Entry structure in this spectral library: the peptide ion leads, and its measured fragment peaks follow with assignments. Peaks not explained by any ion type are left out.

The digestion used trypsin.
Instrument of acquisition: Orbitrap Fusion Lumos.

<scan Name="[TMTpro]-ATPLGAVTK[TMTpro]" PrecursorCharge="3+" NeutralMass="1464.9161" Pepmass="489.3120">
<mz>201.123 268.165 276.687 305.214 376.251 451.319 459.288 477.298 534.355 552.366 633.423 651.434 659.440 687.436 744.456 761.485 779.491 787.497 815.493</mz>
<i>39 58 37 74 175 454 232 847 26 999 28 158 80 103 551 26 69 91 418</i>
<annotation>"VT internal" "PLG internal" "y(2)(2+)" "whole tag" "b(1)" "y(1)" "b(2)-18" "b(2)" "y(2)-18" "y(2)" "y(3)-18" "y(3)" "a(4)" "b(4)" "b(5)" "y(5)-18" "y(5)" "a(6)" "b(6)"</annotation>
</scan>
Posterior probability: 99%

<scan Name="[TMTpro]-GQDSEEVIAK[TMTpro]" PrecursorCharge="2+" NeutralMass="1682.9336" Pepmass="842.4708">
<mz>305.214 451.321 522.358 605.322 635.439 692.350 734.511 833.470 863.552 950.437 1049.506 1079.625 1162.590 1233.626</mz>
<i>540 999 668 512 240 209 221 519 247 498 835 332 589 571</i>
<annotation>"whole tag" "y(1)" "y(2)" "b(3)" "y(3)" "b(4)" "y(4)" "parent-18(2+)" "y(5)" "b(6)" "b(7)" "y(7)" "b(8)" "b(9)"</annotation>
</scan>
Posterior probability: 99%

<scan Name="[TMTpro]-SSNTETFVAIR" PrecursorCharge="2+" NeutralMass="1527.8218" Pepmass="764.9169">
<mz>175.118 305.214 342.212 359.240 392.246 593.320 605.375 694.367 706.423 755.909 823.408 835.465 906.444 924.458 936.516 1050.555 1071.525 1137.584 1170.590 1241.630</mz>
<i>999 203 256 340 341 308 245 247 925 635 622 177 408 843 296 261 687 616 407 494</i>
<annotation>"y(1)" "whole tag" "y(3)-17" "y(3)" "b(1)" "b(3)" "y(5)" "b(4)" "y(6)" "parent-18(2+)" "b(5)" "y(7)" "b(6)-18" "b(6)" "y(8)" "y(9)" "b(7)" "y(10)" "b(8)" "b(9)"</annotation>
</scan>
Posterior probability: 99%

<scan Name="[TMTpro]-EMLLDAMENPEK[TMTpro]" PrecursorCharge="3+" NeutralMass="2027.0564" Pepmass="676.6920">
<mz>305.215 339.212 396.236 434.257 451.320 562.352 565.299 580.363 678.382 791.464 906.493 977.534</mz>
<i>115 256 192 125 999 95 455 267 358 154 289 188</i>
<annotation>"whole tag" "y(3)(2+)" "y(4)(2+)" "b(1)" "y(1)" "y(2)-18" "b(2)" "y(2)" "b(3)" "b(4)" "b(5)" "b(6)"</annotation>
</scan>
Posterior probability: 99%

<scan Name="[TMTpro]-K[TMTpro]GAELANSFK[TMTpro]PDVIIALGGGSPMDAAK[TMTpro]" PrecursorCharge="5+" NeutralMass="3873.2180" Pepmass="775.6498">
<mz>213.086 305.214 312.154 344.126 415.164 425.238 451.319 468.759 497.812 522.356 554.356 589.870 593.393 646.895 653.731 690.409 708.420 724.424 757.447 795.142 832.837 839.459 856.515 936.512 971.583 980.095 980.591</mz>
<i>60 53 110 230 104 62 528 382 81 503 96 90 296 95 999 100 397 362 386 696 441 120 380 246 64 184 246</i>
<annotation>"PD internal" "whole tag" "PDV internal" "PMD internal" "PMDA internal" "PDVI internal" "y(1)" "y(6)(2+)" "b(4)(2+)" "y(2)" "b(5)(2+)" "b(6)(2+)" "y(3)" "b(7)(2+)" "b(10)(3+)" "b(8)(2+)" "y(4)" "b(12)(3+)" "b(13)(3+)" "b(14)(3+)" "b(15)(3+)" "y(5)" "b(16)(3+)" "y(6)" "b(10)-17(2+)" "b(10)(2+)" "b(10)(2+) 13C"</annotation>
</scan>
Posterior probability: 99%